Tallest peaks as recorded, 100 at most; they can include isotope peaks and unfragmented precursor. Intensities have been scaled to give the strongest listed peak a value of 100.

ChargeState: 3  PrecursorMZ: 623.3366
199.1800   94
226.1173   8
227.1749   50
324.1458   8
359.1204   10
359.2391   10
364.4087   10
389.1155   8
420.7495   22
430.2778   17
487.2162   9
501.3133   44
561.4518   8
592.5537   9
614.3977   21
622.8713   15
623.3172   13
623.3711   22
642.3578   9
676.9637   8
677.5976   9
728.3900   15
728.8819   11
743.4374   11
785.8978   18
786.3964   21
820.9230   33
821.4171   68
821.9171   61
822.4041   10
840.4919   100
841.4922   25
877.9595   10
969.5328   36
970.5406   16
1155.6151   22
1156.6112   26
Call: LLAN(deam)GDKWEPELAAAIR
Probability: 98%
Mods: deamidation on N4
Elemental formula: C84H134N22O26
Precursor mass error: +2.1 ppm
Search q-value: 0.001
Source protein: Oxidoreductase-like protein (CTHT_0050220, G0SBG8)
Protein positions: 861-877
Protein's organism: Chaetomium thermophilum
Precursor neutral mass: 1866.988 Da
Residues the ladder does not order: N4-D6, A15-R17
Marked peaks: 840.4919: y8, 199.1800: a2, 821.4171: y15++, 821.9171: y15++ isotope, 227.1749: b2, 501.3133: y5, 969.5328: y9, 1156.6112: y10 isotope, 841.4922: y8 isotope, 420.7495: y8++, 1155.6151: y10, 614.3977: y6, 786.3964: y14++ isotope, 785.8978: y14++, 430.2778: y4, 970.5406: y9 isotope, 743.4374: y7, 877.9595: y16++, 359.2391: y3, 359.1204: AN(deam)GD internal, 642.3578: y11++

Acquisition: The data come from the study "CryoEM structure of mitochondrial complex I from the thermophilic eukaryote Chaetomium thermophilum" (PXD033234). The material is from Thermochaetoides thermophila. Sample details: material: purified mitochondrial complex I. Cleaved with trypsin. For these measurements the instrument was Orbitrap Fusion Lumos and fragmentation was done by HCD.